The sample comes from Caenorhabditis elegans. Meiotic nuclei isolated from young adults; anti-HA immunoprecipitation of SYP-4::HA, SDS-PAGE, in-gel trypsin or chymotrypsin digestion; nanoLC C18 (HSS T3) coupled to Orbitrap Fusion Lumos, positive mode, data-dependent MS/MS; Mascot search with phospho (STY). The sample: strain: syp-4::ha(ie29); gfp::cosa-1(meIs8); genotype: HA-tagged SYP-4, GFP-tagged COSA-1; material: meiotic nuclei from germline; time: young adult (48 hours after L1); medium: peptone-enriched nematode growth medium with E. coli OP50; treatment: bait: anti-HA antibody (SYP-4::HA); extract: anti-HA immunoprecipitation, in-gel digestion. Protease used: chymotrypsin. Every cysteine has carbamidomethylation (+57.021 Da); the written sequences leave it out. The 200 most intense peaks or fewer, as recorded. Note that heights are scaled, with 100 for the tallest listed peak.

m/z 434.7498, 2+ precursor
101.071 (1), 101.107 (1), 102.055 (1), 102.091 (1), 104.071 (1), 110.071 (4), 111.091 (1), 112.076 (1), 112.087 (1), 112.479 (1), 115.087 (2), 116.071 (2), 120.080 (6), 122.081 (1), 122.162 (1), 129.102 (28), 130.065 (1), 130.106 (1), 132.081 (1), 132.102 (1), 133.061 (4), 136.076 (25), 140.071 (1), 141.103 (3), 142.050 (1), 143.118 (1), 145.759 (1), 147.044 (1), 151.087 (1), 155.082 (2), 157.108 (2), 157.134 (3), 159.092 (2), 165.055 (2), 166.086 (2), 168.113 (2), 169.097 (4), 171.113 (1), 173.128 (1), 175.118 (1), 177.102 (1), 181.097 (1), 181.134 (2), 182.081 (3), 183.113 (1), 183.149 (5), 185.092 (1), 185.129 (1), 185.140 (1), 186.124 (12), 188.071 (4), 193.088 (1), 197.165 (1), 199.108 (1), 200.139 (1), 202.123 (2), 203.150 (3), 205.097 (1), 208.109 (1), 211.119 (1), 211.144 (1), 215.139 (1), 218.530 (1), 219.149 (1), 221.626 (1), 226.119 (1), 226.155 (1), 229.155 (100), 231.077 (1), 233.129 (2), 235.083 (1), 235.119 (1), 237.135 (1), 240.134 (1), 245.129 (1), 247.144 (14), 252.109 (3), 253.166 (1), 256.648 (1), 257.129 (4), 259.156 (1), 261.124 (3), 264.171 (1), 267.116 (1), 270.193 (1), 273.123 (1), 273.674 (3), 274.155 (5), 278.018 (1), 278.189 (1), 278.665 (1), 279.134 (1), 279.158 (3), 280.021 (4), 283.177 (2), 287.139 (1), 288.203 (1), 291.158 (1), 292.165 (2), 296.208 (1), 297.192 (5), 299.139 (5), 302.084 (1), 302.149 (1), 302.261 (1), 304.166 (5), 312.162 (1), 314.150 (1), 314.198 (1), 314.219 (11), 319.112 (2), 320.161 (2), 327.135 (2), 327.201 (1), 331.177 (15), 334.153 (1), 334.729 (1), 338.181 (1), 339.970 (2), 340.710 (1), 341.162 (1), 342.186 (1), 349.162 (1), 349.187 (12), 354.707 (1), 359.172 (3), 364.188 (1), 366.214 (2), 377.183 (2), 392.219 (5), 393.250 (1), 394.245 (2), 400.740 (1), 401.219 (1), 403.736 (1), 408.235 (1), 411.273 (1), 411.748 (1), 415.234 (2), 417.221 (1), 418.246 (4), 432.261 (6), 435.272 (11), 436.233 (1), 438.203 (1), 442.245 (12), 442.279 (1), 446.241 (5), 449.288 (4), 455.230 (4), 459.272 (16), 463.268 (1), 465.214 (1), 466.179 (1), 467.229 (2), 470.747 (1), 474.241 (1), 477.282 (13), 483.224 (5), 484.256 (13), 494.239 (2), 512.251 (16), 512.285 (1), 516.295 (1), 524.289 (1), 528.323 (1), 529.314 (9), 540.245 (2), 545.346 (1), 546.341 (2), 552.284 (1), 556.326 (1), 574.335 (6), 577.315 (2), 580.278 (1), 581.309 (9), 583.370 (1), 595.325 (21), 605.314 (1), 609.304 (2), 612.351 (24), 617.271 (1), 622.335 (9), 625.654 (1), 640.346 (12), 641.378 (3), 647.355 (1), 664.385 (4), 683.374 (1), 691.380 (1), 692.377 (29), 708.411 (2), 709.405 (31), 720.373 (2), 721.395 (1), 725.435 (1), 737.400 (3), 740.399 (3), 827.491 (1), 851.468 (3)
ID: KGKYYPL
Posterior probability: 0.99
Mods: none | Explained intensity: 43% | Bonds covered: 6 of 6 | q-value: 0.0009 | Observed mass: 867.485 Da
Fragment assignments: y(1) = 132.102; y(2) = 229.155; y(3) = 392.219; y(5) = 683.374; y(6) = 740.399; b(2) = 186.124; b(3) = 314.219; b(4) = 477.282; b(5) = 640.346; b(6) = 737.400; y(2)-H2O = 211.144; b(2)-H2O = 168.113; b(2)-NH3 = 169.097; b(3)-H2O = 296.208; b(3)-NH3 = 297.192; b(4)-H2O = 459.272; b(5)-H2O = 622.335; b(5)-NH3 2+ = 312.162; b(6)-NH3 = 720.373; a(1) = 101.107; a(4) = 449.288; a(5) = 612.351; a(6) = 709.405; int(GKY) = 349.187; int(KYY) = 455.230; int(GKYY) = 512.251; int(KYYP) = 552.284; immonium Y = 136.076